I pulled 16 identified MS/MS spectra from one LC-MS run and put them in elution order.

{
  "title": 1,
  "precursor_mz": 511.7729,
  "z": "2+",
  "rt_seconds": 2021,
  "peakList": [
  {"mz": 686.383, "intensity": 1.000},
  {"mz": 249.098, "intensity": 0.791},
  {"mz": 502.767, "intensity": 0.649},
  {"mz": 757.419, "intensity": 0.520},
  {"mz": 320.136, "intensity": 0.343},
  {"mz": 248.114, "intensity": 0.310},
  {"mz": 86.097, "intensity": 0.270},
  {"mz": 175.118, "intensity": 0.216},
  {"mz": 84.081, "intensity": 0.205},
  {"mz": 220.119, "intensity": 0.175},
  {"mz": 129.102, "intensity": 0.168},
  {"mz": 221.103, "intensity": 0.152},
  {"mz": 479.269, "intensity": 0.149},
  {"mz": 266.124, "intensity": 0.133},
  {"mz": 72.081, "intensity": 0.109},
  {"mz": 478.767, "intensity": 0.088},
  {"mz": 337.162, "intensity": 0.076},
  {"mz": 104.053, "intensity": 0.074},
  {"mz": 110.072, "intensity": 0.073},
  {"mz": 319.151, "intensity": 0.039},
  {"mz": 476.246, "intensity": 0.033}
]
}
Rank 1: QHAPITAER - 99%
Peak annotations:
mz,ion
686.38,y6
249.10,b2-NH3
502.77,parent-H2O++
757.42,y7
320.14,b3-NH3
248.11,b2-H2O
86.10,imm. L/I
175.12,y1
266.12,b2
337.16,b3
110.07,imm. H
319.15,b3-H2O
476.25,y4

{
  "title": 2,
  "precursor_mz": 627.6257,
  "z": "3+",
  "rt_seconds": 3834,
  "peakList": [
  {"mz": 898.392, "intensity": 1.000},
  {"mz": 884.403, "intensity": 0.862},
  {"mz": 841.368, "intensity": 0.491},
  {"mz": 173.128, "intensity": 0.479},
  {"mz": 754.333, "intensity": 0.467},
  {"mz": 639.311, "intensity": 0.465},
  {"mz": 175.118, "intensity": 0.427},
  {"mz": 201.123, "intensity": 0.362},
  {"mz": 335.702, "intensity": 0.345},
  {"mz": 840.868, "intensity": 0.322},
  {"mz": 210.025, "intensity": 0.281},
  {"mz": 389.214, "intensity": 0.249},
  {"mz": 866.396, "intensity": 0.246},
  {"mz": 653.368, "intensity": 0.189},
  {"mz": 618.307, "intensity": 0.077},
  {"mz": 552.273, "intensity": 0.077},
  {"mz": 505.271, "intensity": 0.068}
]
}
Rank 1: LSVSGHTDSVGSDSYNQK - 90%
Peak annotations:
mz,ion
898.39,y8
884.40,b9
841.37,y7
173.13,a2
754.33,y6
639.31,y5
201.12,b2
840.87,y16++
389.21,y3
866.40,b9-H2O
552.27,y4

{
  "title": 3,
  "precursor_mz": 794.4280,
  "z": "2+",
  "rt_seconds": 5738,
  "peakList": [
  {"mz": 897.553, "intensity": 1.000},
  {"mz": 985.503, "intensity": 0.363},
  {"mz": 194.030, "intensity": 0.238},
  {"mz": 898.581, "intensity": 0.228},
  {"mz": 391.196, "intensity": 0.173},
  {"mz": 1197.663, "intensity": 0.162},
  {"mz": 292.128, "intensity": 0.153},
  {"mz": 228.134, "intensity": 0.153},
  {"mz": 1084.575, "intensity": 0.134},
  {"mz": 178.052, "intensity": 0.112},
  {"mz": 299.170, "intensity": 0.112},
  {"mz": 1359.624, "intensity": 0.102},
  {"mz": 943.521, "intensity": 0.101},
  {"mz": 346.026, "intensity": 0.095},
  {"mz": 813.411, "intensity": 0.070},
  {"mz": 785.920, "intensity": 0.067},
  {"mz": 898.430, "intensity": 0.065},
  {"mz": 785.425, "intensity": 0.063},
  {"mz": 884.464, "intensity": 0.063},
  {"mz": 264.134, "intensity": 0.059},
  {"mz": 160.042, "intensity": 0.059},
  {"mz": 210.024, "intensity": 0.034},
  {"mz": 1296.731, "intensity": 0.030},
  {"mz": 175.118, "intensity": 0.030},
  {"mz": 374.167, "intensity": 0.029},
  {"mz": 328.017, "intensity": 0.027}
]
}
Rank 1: QYVLVTAGGHGSLGTK - 90%
Peak annotations:
mz,ion
985.50,y11
391.20,b3
1197.66,y13
292.13,b2
1084.58,y12
813.41,y9
785.92,parent-NH3++
785.43,parent-H2O++
884.46,y10
264.13,a2
1296.73,y14
374.17,b3-NH3

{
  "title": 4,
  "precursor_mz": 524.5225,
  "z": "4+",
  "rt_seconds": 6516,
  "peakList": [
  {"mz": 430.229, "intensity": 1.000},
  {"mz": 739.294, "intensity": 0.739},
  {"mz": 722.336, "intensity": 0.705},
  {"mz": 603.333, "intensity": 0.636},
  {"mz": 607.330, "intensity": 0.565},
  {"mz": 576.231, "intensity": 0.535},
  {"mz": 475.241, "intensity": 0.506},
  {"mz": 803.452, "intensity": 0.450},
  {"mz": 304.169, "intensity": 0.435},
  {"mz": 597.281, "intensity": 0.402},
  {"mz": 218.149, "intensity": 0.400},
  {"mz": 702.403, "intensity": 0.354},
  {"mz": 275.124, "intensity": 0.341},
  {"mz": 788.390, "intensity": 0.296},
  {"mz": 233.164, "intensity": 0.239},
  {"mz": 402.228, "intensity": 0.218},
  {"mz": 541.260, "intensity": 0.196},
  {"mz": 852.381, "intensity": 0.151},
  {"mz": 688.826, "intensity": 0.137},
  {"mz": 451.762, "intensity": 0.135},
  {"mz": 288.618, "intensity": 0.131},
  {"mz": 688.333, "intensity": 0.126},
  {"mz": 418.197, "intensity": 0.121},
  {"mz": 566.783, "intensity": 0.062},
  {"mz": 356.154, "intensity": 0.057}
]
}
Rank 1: AHRLEINEDDVTVKNWR - 99%
Peak annotations:
mz,ion
603.33,y4
607.33,b5
475.24,y3
803.45,y6
304.17,b5++
597.28,b10++
702.40,y5
402.23,y6++
688.83,b12-NH3++
451.76,y7++
688.33,y11++
566.78,y9++
Probable second peptide in the scan: HHWDYLYEPDAK/3 at m/z 525.24, with y2 218.15, b2 275.12, y4 430.23, b4 576.23, y6 722.34, b5 739.29, b6 852.38

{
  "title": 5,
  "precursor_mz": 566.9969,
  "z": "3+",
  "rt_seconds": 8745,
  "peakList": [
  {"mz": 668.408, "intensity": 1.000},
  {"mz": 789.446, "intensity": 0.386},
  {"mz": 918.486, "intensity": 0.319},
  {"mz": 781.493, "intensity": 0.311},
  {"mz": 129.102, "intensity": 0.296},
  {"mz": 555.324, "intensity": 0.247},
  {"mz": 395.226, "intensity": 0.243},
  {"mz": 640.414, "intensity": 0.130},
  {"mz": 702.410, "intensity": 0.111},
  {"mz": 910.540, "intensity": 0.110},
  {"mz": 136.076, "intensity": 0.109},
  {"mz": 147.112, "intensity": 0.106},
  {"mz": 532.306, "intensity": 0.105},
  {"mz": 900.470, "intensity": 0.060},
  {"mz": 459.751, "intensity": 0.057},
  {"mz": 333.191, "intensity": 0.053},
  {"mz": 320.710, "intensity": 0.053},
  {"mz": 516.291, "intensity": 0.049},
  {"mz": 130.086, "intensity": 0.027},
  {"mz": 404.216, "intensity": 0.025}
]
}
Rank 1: ERVLGLIESGIKEGAK - 99%
Peak annotations:
mz,ion
668.41,b6
789.45,y8
918.49,y9
781.49,b7
129.10,y1-H2O
555.32,b5
395.23,y8++
640.41,a6
702.41,y7
910.54,b8
147.11,y1
532.31,y5
900.47,y9-H2O
459.75,y9++
516.29,y10++
130.09,y1-NH3
404.22,y4

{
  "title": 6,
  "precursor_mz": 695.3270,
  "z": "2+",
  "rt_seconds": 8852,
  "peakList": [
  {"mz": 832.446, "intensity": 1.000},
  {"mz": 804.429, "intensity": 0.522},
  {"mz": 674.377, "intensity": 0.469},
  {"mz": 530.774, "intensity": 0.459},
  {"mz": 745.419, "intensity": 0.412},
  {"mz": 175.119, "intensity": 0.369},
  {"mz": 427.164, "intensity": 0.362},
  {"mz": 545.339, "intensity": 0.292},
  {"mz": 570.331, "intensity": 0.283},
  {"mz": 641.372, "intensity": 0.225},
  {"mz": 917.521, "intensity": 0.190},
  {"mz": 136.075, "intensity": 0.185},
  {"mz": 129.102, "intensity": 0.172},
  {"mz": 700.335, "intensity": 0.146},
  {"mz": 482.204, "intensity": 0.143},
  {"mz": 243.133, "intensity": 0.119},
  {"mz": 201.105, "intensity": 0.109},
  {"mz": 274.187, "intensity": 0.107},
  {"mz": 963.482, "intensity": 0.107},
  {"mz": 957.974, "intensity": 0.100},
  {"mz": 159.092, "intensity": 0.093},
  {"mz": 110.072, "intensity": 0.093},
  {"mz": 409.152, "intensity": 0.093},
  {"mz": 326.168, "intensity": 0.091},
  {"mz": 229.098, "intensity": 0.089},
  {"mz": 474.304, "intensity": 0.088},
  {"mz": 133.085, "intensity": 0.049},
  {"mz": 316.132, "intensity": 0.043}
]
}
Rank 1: (pyro)-QMSPMSAEATVVR - 99%
Peak annotations:
mz,ion
832.45,y8
674.38,y6
530.77,y10++
745.42,y7
175.12,y1
427.16,b4
545.34,y5
201.11,internal PM-CO
274.19,y2
963.48,y9
409.15,b4-H2O
229.10,internal PM
474.30,y4
316.13,internal MSP

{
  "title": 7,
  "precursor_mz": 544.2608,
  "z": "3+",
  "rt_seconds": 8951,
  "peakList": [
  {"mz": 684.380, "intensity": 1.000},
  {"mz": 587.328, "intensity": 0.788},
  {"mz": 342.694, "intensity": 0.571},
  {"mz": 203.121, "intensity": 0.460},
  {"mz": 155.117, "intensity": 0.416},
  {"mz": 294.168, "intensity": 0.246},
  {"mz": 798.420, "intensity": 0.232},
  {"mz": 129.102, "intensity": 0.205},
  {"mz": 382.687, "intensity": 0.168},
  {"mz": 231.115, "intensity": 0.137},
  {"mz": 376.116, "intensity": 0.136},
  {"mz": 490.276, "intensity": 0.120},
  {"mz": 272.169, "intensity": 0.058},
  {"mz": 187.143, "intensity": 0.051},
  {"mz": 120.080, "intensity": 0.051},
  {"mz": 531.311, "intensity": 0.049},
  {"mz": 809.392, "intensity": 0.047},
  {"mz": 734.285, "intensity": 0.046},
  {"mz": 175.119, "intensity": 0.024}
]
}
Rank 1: VMEDMAGVNPPAFPR - 99%
Peak annotations:
mz,ion
684.38,y6
587.33,y5
342.69,y6++
203.12,a2
294.17,y5++
798.42,y7
231.12,b2
376.12,internal MED
490.28,y4
272.17,y2
120.08,imm. F
734.29,b7
175.12,y1

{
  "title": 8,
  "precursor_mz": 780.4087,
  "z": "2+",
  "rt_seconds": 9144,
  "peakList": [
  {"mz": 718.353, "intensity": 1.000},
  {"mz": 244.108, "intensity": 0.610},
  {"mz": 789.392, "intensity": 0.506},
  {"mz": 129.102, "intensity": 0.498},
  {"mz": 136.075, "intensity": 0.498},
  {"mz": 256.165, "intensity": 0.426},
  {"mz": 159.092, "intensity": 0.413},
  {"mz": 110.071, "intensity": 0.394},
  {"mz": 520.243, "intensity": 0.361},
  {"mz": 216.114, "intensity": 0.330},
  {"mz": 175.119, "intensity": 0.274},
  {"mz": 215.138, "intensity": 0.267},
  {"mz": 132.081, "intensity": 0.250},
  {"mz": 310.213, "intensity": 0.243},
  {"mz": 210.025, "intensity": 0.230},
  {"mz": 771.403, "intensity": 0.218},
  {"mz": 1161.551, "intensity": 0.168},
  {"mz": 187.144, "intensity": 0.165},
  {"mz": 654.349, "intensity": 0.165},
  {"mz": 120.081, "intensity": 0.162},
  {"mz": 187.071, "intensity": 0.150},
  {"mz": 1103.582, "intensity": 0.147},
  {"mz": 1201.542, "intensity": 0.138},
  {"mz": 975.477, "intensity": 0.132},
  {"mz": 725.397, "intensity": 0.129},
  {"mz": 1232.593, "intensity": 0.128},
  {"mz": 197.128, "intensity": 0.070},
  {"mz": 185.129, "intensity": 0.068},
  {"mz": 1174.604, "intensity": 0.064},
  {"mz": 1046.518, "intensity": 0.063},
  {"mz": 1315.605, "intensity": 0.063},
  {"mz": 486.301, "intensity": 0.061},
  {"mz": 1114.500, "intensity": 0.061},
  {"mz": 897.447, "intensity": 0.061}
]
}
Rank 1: ITLADGSLAPLDM(ox)AR - 99%
Peak annotations:
mz,ion
718.35,y6
789.39,y7
175.12,y1
215.14,b2
310.21,b3-H2O
771.40,parent-H2O++
1161.55,y11
187.14,a2
725.40,y7-CH4SO
1232.59,y12
197.13,b2-H2O
1046.52,y10

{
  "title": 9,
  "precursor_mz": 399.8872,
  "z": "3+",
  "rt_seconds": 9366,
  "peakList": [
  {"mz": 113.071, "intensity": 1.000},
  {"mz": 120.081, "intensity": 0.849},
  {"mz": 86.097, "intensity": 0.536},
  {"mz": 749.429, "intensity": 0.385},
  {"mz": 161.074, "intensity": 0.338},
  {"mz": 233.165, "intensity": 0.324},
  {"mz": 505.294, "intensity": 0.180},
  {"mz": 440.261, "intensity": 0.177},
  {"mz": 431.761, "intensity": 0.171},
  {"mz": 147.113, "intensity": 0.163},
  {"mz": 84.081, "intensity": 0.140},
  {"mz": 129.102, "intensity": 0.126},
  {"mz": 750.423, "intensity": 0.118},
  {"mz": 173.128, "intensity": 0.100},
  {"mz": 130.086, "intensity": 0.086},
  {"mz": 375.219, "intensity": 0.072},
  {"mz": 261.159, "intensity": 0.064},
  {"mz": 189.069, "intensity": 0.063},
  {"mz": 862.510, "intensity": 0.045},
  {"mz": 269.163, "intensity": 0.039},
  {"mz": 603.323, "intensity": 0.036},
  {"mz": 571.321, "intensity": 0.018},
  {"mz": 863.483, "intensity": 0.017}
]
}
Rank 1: GMFLADRFIK - 90%
Peak annotations:
mz,ion
120.08,imm. F
86.10,imm. L/I
749.43,y6
161.07,a2
233.17,internal FL-CO
505.29,y8++
431.76,y7++
147.11,y1
84.08,imm. K-NH3
129.10,y1-H2O
130.09,y1-NH3
375.22,y6++
261.16,internal FL
189.07,b2
862.51,y7

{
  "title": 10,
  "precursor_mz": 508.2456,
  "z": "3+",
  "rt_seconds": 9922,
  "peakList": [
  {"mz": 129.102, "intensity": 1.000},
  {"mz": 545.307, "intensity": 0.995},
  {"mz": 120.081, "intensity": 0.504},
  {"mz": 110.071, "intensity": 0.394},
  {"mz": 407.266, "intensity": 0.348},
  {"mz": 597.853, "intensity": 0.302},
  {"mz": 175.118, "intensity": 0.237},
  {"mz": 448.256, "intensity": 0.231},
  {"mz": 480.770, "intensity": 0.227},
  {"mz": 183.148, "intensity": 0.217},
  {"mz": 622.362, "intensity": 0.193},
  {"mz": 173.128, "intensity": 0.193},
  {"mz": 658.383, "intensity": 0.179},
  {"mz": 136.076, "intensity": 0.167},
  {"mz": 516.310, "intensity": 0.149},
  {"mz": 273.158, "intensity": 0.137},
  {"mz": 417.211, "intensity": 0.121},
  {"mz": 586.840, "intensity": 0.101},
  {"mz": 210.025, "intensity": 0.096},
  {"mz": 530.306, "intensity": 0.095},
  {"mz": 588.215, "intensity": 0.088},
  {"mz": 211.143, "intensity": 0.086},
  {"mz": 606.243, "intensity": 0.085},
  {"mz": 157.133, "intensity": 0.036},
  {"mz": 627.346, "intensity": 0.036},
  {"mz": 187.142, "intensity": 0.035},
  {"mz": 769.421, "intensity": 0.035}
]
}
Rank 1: MGGMTAGMQLPPGFK - 90%
Peak annotations:
mz,ion
129.10,y1-H2O
545.31,y5
120.08,imm. F
448.26,y4
658.38,y6
273.16,y5++
588.22,b7-H2O
606.24,b7
769.42,y7-NH3

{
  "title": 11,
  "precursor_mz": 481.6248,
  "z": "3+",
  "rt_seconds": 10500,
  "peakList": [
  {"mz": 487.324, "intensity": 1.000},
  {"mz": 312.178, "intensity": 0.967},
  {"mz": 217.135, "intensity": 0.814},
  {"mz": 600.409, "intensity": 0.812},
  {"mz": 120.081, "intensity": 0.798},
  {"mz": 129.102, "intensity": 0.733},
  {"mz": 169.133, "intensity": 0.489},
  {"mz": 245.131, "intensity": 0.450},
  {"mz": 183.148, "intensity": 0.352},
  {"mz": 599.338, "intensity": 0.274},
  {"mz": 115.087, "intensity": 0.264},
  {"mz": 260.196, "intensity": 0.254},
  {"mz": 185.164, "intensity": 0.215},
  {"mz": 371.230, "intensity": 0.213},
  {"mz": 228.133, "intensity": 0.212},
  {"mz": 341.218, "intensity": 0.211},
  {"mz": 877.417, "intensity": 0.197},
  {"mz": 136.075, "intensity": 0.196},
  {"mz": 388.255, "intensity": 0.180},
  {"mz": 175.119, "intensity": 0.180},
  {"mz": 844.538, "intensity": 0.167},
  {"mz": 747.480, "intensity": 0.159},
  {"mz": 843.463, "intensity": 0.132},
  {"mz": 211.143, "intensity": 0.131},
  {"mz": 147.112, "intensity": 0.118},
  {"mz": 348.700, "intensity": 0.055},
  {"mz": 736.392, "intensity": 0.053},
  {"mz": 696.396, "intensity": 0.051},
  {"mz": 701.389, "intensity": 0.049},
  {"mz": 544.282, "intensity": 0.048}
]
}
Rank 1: LDKLEPFLVQLK - 99%
Peak annotations:
mz,ion
487.32,y4
217.14,internal PF-CO
600.41,y5
120.08,imm. F
129.10,y1-H2O
245.13,internal PF
599.34,b5
260.20,y2
371.23,y3-NH3
228.13,internal VQ
341.22,internal LVQ
388.26,y3
844.54,y7
747.48,y6
843.46,b7
147.11,y1
348.70,b6++
696.40,b6

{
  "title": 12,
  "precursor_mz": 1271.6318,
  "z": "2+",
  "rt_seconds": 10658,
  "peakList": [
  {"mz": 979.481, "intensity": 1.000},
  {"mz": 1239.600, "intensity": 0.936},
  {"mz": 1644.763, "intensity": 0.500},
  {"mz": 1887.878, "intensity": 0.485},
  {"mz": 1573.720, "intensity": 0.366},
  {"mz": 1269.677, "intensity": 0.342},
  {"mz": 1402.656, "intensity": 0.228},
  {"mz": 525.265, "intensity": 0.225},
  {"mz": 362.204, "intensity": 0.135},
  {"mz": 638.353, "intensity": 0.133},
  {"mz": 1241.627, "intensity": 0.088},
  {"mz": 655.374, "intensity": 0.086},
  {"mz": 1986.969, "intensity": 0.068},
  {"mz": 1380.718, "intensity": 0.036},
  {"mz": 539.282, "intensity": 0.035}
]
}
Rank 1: GASILNVGSVAGNYPYPGSNVYGGTK - 90%
Peak annotations:
mz,ion
979.48,y10
1239.60,y12
1644.76,y16
1887.88,y19
1573.72,y15
1402.66,y13
525.27,y5
362.20,y4
638.35,b7-NH3
655.37,b7
1986.97,y20
539.28,b6-NH3

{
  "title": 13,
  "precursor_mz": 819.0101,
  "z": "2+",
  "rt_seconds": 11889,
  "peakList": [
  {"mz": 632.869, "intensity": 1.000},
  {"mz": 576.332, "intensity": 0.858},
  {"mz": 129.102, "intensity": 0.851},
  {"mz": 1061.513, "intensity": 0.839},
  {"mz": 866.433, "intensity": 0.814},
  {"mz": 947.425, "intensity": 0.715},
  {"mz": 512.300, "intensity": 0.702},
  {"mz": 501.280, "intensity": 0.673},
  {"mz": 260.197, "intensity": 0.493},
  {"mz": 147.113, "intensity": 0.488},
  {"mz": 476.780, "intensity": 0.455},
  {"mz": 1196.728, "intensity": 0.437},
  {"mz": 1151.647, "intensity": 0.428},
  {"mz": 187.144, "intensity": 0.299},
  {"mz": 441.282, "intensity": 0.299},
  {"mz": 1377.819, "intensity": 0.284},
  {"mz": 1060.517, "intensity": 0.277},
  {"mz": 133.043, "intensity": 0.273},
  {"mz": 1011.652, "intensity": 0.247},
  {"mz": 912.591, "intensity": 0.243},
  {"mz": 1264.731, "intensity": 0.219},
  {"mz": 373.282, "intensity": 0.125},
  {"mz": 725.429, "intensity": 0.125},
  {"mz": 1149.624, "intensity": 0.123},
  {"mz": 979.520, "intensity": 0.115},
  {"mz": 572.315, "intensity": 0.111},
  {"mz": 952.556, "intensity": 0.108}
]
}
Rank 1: KGAALNAVQVAQLLIK - 99%
Peak annotations:
mz,ion
632.87,b13++
576.33,b12++
129.10,y1-H2O
512.30,b11++
260.20,y2
147.11,y1
476.78,b10++
1196.73,y11
1151.65,b12
441.28,b5
1377.82,b14
1011.65,y9
912.59,y8
1264.73,b13
373.28,y3
725.43,b8
952.56,b10

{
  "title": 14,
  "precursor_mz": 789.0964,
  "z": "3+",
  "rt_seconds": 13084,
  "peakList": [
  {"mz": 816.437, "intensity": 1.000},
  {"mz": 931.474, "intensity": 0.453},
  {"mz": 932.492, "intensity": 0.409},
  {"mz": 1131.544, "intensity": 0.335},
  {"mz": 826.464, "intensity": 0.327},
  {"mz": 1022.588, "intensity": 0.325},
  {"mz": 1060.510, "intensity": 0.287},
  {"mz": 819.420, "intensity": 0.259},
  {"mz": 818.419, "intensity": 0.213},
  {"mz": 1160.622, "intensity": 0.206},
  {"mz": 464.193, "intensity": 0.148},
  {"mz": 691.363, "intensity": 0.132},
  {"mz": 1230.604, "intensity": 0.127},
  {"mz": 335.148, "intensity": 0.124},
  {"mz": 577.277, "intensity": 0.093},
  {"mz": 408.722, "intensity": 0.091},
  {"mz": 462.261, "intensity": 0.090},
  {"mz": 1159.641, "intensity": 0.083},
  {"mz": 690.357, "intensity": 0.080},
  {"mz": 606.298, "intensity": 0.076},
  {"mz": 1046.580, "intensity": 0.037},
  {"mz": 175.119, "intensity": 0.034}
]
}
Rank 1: LLAQETGLPVIVAEDPLTC(cam)VAR - 90%
Peak annotations:
mz,ion
816.44,y7
931.47,y8
1131.54,y10
826.46,b8
1022.59,b10
1060.51,y9
1230.60,y11
408.72,y7++
606.30,y5
175.12,y1

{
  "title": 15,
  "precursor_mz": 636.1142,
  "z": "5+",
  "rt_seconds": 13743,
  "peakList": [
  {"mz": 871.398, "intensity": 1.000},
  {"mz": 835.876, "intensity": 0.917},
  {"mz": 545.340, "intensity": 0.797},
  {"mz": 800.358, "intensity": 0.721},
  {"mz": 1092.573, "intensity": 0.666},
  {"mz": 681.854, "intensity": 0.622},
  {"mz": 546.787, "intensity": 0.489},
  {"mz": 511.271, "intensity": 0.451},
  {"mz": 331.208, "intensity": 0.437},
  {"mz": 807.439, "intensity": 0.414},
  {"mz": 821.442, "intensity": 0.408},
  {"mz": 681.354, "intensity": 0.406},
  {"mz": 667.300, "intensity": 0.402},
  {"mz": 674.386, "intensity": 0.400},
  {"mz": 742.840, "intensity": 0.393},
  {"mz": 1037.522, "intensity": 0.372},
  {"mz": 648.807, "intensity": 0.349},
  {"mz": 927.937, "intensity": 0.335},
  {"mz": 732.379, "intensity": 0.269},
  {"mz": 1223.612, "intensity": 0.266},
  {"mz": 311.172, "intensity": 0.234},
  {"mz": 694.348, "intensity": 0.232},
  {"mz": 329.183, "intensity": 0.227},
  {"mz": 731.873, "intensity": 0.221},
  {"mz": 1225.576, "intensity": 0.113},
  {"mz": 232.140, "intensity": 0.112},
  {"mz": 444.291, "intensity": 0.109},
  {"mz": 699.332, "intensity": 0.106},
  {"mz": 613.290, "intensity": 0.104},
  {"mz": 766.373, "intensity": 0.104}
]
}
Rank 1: LASHGLDLVDAMVIAADSTASDEKVAEYER - 99%
Peak annotations:
mz,ion
871.40,y16++
835.88,y15++
800.36,y14++
1092.57,b11
546.79,b11++
511.27,b10++
807.44,b8
667.30,y5
742.84,y13++
648.81,y11++
927.94,y17++
1223.61,b12
694.35,b7
1225.58,y10
699.33,y12++
613.29,y10++
766.37,y6
Probable second peptide in the scan: GASLITPNLSEFETIVGR/3 at m/z 635.34, with y2 232.14, b4 329.18, y3 331.21, y4 444.29, y5 545.34, y6 674.39, y9 1037.52

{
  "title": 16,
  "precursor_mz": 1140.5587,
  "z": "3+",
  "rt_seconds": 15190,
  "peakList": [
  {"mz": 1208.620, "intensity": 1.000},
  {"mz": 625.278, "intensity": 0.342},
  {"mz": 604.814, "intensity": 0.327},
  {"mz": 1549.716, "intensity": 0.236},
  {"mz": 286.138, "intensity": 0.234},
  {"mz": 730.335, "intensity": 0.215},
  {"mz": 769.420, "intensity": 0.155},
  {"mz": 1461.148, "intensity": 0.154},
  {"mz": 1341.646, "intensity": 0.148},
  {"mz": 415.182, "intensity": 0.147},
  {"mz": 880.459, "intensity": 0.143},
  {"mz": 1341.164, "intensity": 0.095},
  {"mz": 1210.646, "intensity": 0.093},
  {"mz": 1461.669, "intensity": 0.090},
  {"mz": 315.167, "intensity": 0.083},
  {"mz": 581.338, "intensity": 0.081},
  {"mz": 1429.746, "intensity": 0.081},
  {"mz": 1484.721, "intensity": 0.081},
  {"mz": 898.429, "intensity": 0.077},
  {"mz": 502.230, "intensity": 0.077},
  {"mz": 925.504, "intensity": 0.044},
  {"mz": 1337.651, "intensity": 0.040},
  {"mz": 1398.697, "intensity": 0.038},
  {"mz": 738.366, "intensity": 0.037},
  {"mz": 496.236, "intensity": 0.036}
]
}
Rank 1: (pyro)-QVIGDEISDDYIKSFLEFEPADGVTSPSLHK - 90%
Peak annotations:
mz,ion
1208.62,y12
625.28,b6
604.81,y12++
286.14,internal IGD
769.42,y7
1341.65,y24++
415.18,internal IGDE
581.34,y5
1484.72,y14
925.50,y9
1337.65,y13
738.37,b7
496.24,b5

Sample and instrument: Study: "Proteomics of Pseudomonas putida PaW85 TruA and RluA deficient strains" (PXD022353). The material is from Pseudomonas putida KT2440. Sample details: strain: PaW85 (KT2440 isogenic); material: whole cells; genotype: truA deletion; medium: M9 glucose + casamino acids; time: mid-log phase. The enzyme used for digestion was trypsin. Mass spectrometer: LTQ Orbitrap XL.